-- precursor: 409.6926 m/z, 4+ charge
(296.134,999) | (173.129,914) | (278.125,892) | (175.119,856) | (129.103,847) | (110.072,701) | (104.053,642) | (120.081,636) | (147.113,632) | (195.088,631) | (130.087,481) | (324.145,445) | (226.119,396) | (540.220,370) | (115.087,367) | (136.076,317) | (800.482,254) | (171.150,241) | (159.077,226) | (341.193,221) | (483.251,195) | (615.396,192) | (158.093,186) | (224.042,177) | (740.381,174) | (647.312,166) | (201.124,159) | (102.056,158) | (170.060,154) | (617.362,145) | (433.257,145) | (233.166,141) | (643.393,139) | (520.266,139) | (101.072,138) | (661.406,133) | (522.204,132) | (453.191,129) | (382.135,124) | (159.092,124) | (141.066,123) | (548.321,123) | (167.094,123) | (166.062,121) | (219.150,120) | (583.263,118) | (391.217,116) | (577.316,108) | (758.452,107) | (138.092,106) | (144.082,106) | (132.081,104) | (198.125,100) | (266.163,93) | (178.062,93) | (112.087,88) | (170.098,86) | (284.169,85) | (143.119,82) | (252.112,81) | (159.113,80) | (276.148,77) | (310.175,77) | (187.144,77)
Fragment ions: 101.07 = imm. Q; 102.06 = imm. E; 104.05 = imm. M; 110.07 = imm. H; 129.10 = y1-H2O; 130.09 = y1-NH3; 136.08 = imm. Y; 147.11 = y1; 159.09 = imm. W; 266.16 = y2-H2O; 284.17 = y2; 324.15 = b2; 341.19 = y3; 453.19 = b3; 483.25 = y8²⁺; 522.20 = b4-H2O; 540.22 = b4; 577.32 = y5; 740.38 = y6
Peptide: WHESMPQYHVGHK
How sure: 0.99
Other possibilities: nothing close
PTMs: none; Calculated monoisotopic mass: 1634.7412 Da; Precursor error: +0.0 ppm; Source protein: Coproporphyrinogen III oxidase (cgoX, P32397); Protein positions: 409-421; Organism: Bacillus subtilis

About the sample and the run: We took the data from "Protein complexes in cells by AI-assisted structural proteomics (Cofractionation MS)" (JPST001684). Source species: Bacillus subtilis subsp. subtilis str. 168. The sample: strain: 168. Digested with trypsin. Data acquired on Q Exactive.